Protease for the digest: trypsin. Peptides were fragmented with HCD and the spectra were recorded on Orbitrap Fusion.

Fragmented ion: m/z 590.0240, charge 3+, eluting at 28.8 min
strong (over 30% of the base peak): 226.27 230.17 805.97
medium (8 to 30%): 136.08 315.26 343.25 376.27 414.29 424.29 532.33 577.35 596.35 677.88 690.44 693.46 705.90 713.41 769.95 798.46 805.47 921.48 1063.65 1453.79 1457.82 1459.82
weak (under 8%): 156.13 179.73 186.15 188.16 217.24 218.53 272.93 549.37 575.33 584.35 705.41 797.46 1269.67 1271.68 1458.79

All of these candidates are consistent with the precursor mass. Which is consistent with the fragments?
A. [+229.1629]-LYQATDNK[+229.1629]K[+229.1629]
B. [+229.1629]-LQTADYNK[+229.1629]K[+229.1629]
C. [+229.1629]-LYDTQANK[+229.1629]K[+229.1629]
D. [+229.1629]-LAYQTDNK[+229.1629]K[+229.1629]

[+229.1629]-LAYQTDNK[+229.1629]K[+229.1629] (D).

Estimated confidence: 0.99
What each peak is: 230.17 intact tag, 424.29 y3(2+), 414.29 b2, 343.25 b1, 713.41 y8(2+), 315.26 a1, 921.48 b6, 376.27 y1, 577.35 b3, 136.08 Y immonium, 596.35 y6(2+), 1063.65 y5, 677.88 y7(2+), 532.33 y5(2+), 584.35 precursor-17(3+), 705.41 b4